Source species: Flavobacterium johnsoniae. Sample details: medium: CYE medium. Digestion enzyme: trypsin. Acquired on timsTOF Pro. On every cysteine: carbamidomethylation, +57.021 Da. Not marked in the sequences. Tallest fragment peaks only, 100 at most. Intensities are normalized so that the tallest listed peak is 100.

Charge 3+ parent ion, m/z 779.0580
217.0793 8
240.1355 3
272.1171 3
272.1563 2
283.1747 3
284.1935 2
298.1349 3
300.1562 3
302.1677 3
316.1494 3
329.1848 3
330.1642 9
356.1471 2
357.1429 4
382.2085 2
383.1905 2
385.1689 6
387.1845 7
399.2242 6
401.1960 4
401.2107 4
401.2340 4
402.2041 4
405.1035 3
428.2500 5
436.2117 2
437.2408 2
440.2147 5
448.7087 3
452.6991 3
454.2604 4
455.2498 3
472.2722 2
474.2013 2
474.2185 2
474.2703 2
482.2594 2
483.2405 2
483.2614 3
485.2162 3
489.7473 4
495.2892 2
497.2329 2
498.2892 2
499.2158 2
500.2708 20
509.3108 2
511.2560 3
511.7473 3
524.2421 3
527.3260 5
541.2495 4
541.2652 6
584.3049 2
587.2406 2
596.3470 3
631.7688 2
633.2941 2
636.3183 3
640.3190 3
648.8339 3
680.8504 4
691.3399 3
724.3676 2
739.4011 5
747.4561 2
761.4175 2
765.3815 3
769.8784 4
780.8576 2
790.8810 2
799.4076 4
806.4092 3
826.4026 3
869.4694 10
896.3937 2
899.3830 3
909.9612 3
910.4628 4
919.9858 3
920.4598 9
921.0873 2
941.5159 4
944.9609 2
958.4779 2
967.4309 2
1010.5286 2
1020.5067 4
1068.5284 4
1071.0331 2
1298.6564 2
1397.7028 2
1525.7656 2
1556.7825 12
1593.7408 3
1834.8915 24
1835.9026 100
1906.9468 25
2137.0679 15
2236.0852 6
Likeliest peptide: VTDLAPAAAETPEEAPAAEEKPK (prob. 55%); else something unlisted (prob. 45%)
Measured neutral mass: 2334.152 Da
Interpreted peaks:
  1835.9026 y18
  1906.9468 y19
  1834.8915 b19
  500.2708 b5
  869.4694 y8
  330.1642 int. TDL
  541.2652 int. PAAAET
  2236.0852 y22
  440.2147 int. PAAAE
  739.4011 b8
  316.1494 b3
  240.1355 int. APA
  300.1562 int. DLA
  298.1349 b3-18
  1010.5286 y20^2
  944.9609 y19-18^2
  356.1471 int. PEE
  482.2594 b5-18
  1525.7656 y14